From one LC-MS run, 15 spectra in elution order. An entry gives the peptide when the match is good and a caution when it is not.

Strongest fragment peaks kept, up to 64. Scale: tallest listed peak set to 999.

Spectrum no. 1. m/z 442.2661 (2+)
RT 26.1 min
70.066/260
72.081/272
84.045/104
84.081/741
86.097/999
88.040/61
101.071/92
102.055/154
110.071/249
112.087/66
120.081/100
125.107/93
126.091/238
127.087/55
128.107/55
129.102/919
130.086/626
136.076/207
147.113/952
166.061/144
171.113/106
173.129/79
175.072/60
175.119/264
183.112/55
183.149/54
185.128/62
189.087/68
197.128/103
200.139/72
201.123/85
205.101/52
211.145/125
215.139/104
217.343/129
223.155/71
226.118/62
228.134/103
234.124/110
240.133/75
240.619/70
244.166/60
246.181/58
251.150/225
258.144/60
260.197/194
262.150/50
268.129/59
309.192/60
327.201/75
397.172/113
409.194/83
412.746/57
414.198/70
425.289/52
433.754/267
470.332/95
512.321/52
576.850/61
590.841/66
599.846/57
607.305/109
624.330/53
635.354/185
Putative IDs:
* (ac)-KNEPIIK (85%)
Formula: C40H70N10O12
Calculated monoisotopic mass: 882.5175 Da
Share of listed intensity explained: 56%
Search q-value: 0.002
Identified fragments: 86.097 -> immonium L/I, 147.113 -> y1, 129.102 -> y1-H2O, 84.081 -> immonium K-NH3, 130.086 -> y1-NH3, 433.754 -> precursor-NH3++, 70.066 -> immonium P, 260.197 -> y2, 102.055 -> immonium E, 397.172 -> b3-NH3, 607.305 -> b5-NH3, 171.113 -> b1, 84.045 -> immonium E-H2O, 470.332 -> y4, 414.198 -> b3, 268.129 -> b2-NH3, 624.330 -> b5

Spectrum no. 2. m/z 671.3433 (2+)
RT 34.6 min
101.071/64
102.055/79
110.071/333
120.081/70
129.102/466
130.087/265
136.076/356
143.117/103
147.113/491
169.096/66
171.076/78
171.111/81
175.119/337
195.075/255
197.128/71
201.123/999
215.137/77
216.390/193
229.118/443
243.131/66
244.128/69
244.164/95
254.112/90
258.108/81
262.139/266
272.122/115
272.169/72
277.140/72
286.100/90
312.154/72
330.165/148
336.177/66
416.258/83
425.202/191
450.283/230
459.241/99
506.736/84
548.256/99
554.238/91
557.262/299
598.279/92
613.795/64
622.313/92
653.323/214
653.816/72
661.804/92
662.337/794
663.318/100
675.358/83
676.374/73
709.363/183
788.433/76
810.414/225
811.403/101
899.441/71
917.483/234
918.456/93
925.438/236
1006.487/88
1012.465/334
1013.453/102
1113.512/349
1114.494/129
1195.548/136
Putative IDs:
* (ac)-HRPELIEYDK (70%)
Identified fragments: 662.337 -> precursor-H2O++, 147.113 -> y1, 129.102 -> y1-H2O, 136.076 -> immonium Y, 110.071 -> immonium H, 262.139 -> y2, 130.087 -> y1-NH3, 917.483 -> b7, 425.202 -> y3, 459.241 -> b7++, 598.279 -> b9++, 554.238 -> y4, 675.358 -> b5, 102.055 -> immonium E, 788.433 -> b6, 244.128 -> y2-H2O, 336.177 -> b2

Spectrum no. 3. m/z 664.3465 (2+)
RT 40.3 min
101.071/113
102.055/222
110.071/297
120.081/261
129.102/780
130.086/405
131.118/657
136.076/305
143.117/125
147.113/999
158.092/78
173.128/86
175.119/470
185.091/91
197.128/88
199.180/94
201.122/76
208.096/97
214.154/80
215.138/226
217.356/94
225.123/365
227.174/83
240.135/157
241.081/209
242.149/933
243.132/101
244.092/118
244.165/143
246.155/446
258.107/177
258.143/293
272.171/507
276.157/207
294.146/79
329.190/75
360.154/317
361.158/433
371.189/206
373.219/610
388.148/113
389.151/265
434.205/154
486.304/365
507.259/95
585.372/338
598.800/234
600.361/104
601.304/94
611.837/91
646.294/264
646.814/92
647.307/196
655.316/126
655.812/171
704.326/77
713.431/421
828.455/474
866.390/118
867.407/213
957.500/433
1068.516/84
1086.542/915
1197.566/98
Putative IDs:
* LQEEN(deam)QVITPR (99%)
Formula: C56H94N16O21
Calculated monoisotopic mass: 1326.6779 Da
Share of listed intensity explained: 41%
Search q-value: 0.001
Identified fragments: 242.149 -> b2, 1086.542 -> y9, 373.219 -> y3, 272.171 -> y2, 828.455 -> y7, 175.119 -> y1, 957.500 -> y8, 713.431 -> y6, 225.123 -> b2-NH3, 486.304 -> y4, 585.372 -> y5, 598.800 -> y10-H2O++, 102.055 -> immonium E, 371.189 -> b3, 101.071 -> immonium Q, 1197.566 -> y10-NH3, 214.154 -> a2, 158.092 -> y1-NH3

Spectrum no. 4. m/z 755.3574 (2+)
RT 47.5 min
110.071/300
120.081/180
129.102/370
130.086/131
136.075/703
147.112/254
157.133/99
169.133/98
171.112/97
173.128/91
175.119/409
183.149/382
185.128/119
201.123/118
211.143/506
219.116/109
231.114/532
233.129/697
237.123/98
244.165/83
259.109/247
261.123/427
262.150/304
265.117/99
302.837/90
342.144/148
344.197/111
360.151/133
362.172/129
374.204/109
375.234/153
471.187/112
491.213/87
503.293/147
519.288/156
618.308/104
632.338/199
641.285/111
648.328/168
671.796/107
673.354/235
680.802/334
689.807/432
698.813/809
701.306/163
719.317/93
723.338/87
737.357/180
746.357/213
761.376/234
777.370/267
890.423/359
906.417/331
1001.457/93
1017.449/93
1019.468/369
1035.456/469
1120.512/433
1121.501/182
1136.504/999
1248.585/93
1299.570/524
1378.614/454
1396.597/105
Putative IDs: none found

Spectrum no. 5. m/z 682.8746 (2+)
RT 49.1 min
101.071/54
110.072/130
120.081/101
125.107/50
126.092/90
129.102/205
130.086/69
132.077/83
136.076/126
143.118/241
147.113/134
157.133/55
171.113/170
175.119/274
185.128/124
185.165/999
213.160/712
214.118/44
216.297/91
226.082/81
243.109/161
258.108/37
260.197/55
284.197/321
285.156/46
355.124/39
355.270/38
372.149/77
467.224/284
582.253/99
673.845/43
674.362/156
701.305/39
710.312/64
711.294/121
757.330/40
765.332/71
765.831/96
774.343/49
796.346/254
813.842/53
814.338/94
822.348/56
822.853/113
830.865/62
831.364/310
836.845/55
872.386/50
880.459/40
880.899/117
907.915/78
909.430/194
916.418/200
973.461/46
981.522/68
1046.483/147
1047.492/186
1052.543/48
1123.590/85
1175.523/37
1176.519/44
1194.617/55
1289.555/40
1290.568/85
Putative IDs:
* (ac)-KAAATTVQEYLK (35%)
Identified fragments: 143.118 -> a1, 129.102 -> y1-H2O, 171.113 -> b1, 674.362 -> precursor-NH3++, 147.113 -> y1, 136.076 -> immonium Y, 1123.590 -> y10, 130.086 -> y1-NH3, 981.522 -> y8, 1194.617 -> y11, 260.197 -> y2, 101.071 -> immonium Q, 1052.543 -> y9

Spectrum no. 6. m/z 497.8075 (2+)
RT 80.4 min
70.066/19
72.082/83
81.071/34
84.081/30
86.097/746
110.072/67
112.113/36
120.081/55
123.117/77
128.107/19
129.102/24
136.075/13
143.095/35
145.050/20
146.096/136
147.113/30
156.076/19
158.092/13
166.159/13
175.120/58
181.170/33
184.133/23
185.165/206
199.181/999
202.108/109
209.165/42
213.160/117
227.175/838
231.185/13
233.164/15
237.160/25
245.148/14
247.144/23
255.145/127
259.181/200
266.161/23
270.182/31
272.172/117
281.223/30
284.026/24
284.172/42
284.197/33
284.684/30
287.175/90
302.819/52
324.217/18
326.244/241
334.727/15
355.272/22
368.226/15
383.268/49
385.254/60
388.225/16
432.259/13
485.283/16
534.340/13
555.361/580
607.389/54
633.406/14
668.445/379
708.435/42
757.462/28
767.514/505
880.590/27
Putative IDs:
* (+26)-IFTPLLHK (35%)
Identified fragments: 86.097 -> immonium L/I, 259.181 -> a2, 287.175 -> b2, 110.072 -> immonium H, 120.081 -> immonium F, 607.389 -> y5, 284.172 -> y2, 708.435 -> y6, 112.113 -> a1, 84.081 -> immonium K-NH3, 147.113 -> y1, 129.102 -> y1-H2O, 266.161 -> y2-H2O, 70.066 -> immonium P, 388.225 -> b3, 485.283 -> b4

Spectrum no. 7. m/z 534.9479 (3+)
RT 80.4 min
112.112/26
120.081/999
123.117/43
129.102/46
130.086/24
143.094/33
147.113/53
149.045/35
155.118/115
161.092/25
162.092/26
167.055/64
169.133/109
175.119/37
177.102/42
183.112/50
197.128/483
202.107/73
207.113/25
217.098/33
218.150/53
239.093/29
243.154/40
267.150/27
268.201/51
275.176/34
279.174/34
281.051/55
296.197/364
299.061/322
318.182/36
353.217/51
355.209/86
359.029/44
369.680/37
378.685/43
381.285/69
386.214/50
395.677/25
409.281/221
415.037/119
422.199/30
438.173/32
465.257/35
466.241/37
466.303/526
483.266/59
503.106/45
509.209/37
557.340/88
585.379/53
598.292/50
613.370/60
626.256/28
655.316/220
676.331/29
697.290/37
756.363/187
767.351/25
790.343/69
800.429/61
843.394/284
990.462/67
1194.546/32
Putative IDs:
* (+26)-LGVLGFFSTGDQHAK (90%)
Calculated monoisotopic mass: 1601.8202 Da
Share of listed intensity explained: 70%
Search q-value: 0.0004
Identified fragments: 120.081 -> immonium F, 466.303 -> b5, 197.128 -> b2, 296.197 -> b3, 843.394 -> y8, 409.281 -> b4, 655.316 -> y6, 756.363 -> y7, 169.133 -> a2, 355.209 -> y3, 381.285 -> a4, 990.462 -> y9, 613.370 -> b6, 483.266 -> y4, 585.379 -> a6, 218.150 -> y2, 147.113 -> y1, 268.201 -> a3, 598.292 -> y5, 129.102 -> y1-H2O, 378.685 -> y7++, 466.241 -> y4-NH3, 369.680 -> y7-H2O++, 318.182 -> internal LGF, 465.257 -> y4-H2O, 438.173 -> internal GDQH, 1194.546 -> y11, 422.199 -> y8++, 112.112 -> a1, 130.086 -> y1-NH3

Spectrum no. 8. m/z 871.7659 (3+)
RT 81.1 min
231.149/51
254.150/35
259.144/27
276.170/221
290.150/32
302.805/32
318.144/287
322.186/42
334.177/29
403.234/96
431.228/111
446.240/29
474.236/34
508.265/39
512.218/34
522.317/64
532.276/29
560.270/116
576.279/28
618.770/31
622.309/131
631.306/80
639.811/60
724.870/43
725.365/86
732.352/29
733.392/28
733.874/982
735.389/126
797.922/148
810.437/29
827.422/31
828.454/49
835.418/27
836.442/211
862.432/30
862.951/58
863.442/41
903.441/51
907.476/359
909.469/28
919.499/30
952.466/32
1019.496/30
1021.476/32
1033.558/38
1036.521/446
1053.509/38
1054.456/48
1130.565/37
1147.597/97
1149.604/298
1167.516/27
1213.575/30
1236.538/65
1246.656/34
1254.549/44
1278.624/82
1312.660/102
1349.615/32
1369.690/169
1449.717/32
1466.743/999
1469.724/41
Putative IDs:
* (ac)-SQYAHYFDLSLVNNSVDETLKK (30%)
Identified fragments: 1147.597 -> y10, 1236.538 -> b10-H2O, 1054.456 -> b18-NH3++, 1254.549 -> b10, 1033.558 -> y9, 1130.565 -> y10-NH3, 1246.656 -> y11, 1349.615 -> b11-H2O, 618.770 -> b10-H2O++, 1167.516 -> b9

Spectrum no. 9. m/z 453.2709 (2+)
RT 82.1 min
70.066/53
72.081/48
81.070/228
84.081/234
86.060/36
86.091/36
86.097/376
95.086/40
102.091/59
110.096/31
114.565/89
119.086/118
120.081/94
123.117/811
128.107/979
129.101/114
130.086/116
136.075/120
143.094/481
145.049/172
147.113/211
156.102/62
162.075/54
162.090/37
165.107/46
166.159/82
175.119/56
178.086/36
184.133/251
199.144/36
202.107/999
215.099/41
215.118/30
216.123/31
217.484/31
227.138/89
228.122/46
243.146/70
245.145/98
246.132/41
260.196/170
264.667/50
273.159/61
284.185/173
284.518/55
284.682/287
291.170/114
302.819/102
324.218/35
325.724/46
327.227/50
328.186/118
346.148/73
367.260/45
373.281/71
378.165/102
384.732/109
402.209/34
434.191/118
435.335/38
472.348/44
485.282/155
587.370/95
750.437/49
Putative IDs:
* (ac)-LYDVLIK (75%)
Identified fragments: 128.107 -> a1, 86.097 -> immonium L/I, 84.081 -> immonium K-NH3, 147.113 -> y1, 260.196 -> y2, 136.075 -> immonium Y, 328.186 -> internal DVL, 434.191 -> b3, 130.086 -> y1-NH3, 129.101 -> y1-H2O, 291.170 -> a2, 378.165 -> internal YDV, 587.370 -> y5, 373.281 -> y3, 156.102 -> b1, 750.437 -> y6, 72.081 -> immonium V, 472.348 -> y4

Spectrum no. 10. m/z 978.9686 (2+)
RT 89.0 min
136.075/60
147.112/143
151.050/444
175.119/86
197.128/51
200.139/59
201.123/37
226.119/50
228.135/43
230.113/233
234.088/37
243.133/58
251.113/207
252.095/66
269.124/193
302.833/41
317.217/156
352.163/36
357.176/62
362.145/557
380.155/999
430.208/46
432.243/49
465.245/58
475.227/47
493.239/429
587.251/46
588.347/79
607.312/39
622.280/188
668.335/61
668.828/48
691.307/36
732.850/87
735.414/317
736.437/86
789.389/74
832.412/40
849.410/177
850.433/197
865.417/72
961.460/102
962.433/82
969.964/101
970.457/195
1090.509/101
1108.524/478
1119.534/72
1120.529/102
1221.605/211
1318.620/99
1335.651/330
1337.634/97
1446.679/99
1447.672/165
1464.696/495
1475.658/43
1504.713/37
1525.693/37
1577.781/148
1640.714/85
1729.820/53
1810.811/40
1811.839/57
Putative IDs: no peptide assigned

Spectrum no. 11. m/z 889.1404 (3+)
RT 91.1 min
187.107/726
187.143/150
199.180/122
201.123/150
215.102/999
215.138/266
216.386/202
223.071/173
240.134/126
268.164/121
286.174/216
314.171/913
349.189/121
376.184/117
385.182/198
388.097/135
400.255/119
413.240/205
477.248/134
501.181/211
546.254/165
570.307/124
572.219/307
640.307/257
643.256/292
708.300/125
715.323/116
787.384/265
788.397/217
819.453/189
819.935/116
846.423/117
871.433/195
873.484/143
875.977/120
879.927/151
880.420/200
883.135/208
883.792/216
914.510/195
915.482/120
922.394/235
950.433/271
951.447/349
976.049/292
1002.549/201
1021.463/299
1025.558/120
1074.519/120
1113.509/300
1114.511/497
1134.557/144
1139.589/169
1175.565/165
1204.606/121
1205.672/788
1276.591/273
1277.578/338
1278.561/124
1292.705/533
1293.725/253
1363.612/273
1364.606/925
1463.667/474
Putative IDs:
* (ac)-SKDDQVTVIGAGVTLHEALAAAESLK (30%)
Identified fragments: 976.049 -> y20++, 883.135 -> precursor-H2O+++, 1002.549 -> y10, 819.453 -> y17++, 1139.589 -> y11, 240.134 -> b2-H2O, 570.307 -> y11++, 875.977 -> y18++, 715.323 -> b6

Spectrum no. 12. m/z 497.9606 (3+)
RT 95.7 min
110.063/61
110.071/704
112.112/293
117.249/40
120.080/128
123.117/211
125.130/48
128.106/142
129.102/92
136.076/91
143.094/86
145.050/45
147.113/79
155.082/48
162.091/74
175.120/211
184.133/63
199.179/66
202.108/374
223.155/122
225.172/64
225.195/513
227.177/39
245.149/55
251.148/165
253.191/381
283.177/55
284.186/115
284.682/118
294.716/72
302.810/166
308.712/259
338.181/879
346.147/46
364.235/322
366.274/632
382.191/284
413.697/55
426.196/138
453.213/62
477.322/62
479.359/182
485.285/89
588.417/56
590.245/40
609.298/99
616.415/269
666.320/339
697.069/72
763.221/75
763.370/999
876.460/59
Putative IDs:
* (+26)-LLLIHLPGGVDYR (90%)
Calculated monoisotopic mass: 1490.8609 Da
Share of listed intensity explained: 74%
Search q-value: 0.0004
Identified fragments: 763.370 -> y7, 338.181 -> y2, 110.071 -> immonium H, 366.274 -> b3, 225.195 -> a2, 253.191 -> b2, 666.320 -> y6, 364.235 -> internal LIH, 112.112 -> a1, 382.191 -> y7++, 616.415 -> b5, 308.712 -> b5++, 175.120 -> y1, 479.359 -> b4, 251.148 -> internal IH, 426.196 -> internal PGGVD, 223.155 -> internal IH-CO, 609.298 -> y5, 136.076 -> immonium Y, 199.179 -> internal LL-CO, 477.322 -> internal LLIH, 453.213 -> y3, 876.460 -> y8, 155.082 -> internal PG, 227.177 -> internal LL

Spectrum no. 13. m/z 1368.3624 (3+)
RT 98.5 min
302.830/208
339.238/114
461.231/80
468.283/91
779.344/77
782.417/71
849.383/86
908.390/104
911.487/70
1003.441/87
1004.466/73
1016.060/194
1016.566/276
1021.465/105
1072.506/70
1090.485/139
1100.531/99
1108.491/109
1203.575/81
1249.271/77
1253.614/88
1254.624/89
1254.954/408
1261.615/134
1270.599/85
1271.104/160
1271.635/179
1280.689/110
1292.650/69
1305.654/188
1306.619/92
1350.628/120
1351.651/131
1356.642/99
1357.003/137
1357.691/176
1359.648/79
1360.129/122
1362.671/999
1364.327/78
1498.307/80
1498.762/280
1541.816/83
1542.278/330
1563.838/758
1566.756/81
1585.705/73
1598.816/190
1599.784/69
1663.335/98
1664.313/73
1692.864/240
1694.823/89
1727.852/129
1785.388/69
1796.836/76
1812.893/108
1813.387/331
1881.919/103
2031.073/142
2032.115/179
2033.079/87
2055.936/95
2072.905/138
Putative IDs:
* (ac)-WLHGNEELSPESYLVFEPLKEPGEGATTYLVTSVLR (30%)
Identified fragments: 1362.671 -> precursor-NH3+++, 1563.838 -> y15, 1813.387 -> y33++ M+1, 1016.566 -> y19++ M+1, 1692.864 -> y16, 1016.060 -> y19++, 1271.104 -> b21++ M+1, 2031.073 -> y19, 1090.485 -> b9-H2O, 2072.905 -> b17, 1261.615 -> b21-H2O++, 339.238 -> internal PLK, 1280.689 -> y12, 1108.491 -> b9, 1812.893 -> y33++, 1021.465 -> b8, 908.390 -> b7, 2055.936 -> b17-NH3, 1254.624 -> y34+++, 1003.441 -> b8-H2O, 849.383 -> b14++, 1270.599 -> b21++, 1541.816 -> y28++, 461.231 -> b3-H2O, 1498.307 -> y27++, 779.344 -> b6, 1796.836 -> b15, 1004.466 -> b8-NH3, 782.417 -> y15++

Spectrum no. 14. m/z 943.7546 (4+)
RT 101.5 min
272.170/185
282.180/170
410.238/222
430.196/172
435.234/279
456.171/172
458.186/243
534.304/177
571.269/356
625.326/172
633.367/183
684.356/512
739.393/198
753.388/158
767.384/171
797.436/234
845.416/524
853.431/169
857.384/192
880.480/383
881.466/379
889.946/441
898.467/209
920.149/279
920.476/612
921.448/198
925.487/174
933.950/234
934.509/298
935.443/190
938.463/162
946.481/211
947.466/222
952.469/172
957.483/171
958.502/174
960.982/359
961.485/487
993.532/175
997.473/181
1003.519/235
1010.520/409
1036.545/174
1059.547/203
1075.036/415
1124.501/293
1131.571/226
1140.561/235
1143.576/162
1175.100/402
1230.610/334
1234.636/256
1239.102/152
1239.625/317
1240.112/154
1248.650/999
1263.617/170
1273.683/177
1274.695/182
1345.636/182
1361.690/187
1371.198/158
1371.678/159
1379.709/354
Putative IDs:
* AEQELLLTLPALQSLEVSETNQLPDQLFHNLHK via the M+3 peak (90%)
Formula: C168H270N44O54
Calculated monoisotopic mass: 3767.9734 Da
Share of listed intensity explained: 48%
Identified fragments: 1248.650 -> y10, 920.476 -> y24+++ M+1, 684.356 -> b6, 961.485 -> y16++ M+1, 1075.036 -> y18++, 1010.520 -> y17++, 1175.100 -> y20++, 880.480 -> b8-H2O, 881.466 -> b8-NH3, 960.982 -> y16++, 571.269 -> b5, 1379.709 -> y24++, 1230.610 -> y21-NH3++, 920.149 -> y24+++, 458.186 -> b4, 797.436 -> b7, 1131.571 -> y19++, 410.238 -> internal PALQ, 430.196 -> a4, 952.469 -> y16-NH3++, 282.180 -> internal LPA, 1371.198 -> y24-NH3++, 1239.102 -> y21++

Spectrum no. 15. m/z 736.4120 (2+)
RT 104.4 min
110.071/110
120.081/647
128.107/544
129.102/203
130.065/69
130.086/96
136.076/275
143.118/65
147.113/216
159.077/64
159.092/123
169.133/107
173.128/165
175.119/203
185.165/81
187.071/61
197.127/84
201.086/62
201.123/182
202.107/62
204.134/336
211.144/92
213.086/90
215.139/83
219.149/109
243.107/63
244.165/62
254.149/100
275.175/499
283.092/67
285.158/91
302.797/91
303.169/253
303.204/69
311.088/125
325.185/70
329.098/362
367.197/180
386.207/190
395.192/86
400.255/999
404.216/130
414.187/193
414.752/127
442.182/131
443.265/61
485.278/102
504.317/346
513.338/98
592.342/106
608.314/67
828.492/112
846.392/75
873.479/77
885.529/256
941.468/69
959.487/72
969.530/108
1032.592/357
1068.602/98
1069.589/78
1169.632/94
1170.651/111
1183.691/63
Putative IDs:
* (ac)-IFTVDNNLLPVGK (80%)
Identified fragments: 400.255 -> y4, 120.081 -> immonium F, 128.107 -> a1, 275.175 -> a2, 204.134 -> y2, 303.169 -> b2, 147.113 -> y1, 129.102 -> y1-H2O, 386.207 -> b3-H2O, 201.123 -> internal TV, 173.128 -> internal TV-CO, 404.216 -> b3, 969.530 -> y9, 169.133 -> internal PV-CO, 485.278 -> y9++, 254.149 -> internal PVG, 513.338 -> y5, 1068.602 -> y10, 130.086 -> y1-NH3, 1169.632 -> b10, 211.144 -> internal LP, 285.158 -> b2-H2O, 197.127 -> internal PV, 846.392 -> b7, 959.487 -> b8, 303.204 -> y3, 941.468 -> b8-H2O

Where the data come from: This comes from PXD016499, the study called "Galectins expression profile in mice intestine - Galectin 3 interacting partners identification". Sample origin: Mus musculus. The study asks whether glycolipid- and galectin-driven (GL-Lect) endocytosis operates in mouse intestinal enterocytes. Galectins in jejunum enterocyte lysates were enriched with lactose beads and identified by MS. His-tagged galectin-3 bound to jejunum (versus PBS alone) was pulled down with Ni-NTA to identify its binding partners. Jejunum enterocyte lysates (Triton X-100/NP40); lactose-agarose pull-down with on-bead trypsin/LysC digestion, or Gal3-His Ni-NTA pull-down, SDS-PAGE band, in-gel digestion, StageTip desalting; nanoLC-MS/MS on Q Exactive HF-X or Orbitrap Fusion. Recorded for this sample: strain: C57BL/6; material: jejunum enterocytes. The sample was digested using trypsin. Fragmentation = HCD.